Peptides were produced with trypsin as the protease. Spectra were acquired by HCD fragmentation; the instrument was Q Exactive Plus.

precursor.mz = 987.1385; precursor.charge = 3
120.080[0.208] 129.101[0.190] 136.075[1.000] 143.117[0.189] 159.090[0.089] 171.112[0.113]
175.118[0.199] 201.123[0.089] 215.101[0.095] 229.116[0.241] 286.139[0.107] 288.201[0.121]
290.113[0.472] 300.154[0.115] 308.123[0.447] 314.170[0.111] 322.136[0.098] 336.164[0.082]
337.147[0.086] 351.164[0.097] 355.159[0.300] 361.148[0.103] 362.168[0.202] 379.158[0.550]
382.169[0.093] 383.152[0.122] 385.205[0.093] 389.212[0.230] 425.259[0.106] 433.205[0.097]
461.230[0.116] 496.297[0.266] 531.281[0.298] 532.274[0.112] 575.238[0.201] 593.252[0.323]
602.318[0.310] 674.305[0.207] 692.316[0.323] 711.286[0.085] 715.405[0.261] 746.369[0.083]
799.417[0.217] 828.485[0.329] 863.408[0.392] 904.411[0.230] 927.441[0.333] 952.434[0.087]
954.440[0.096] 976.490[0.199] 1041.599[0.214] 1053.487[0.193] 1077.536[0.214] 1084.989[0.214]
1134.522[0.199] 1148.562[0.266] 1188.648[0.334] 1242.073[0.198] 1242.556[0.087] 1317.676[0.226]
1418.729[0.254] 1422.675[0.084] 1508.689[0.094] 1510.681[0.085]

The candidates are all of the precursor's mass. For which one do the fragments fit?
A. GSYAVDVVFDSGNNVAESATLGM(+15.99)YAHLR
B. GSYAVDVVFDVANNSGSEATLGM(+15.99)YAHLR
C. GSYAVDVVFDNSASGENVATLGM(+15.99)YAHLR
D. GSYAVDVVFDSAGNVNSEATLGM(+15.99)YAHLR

It's B: GSYAVDVVFDVANNSGSEATLGM(+15.99)YAHLR. The number of matched b and y ions is 14 for A, 16 for B, 14 for C and 14 for D.

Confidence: near certain, 99%
Peaks accounted for: 175.118 = y1, 288.201 = y2, 425.259 = y3, 496.297 = y4, 863.408 = y7, 976.490 = y8, 1077.536 = y9, 1148.562 = y10, 1508.689 = y14, 904.411 = y17++, 1084.989 = y20++, 1134.522 = y21++, 308.123 = b3, 379.158 = b4, 593.252 = b6, 692.316 = b7, 1053.487 = b10, 799.417 = y7-CH4SO, 290.113 = b3-H2O, 361.148 = b4-H2O, 575.238 = b6-H2O, 674.305 = b7-H2O, 351.164 = a4, 143.117 = internal-AV-CO, 171.112 = internal-AV, 215.101 = internal-VD, 286.139 = internal-AVD, 314.170 = internal-VDV, 322.136 = internal-SYA, 362.168 = internal-VFD, 385.205 = internal-AVDV, 433.205 = internal-FDVA, 120.080 = imm. F, 136.075 = imm. Y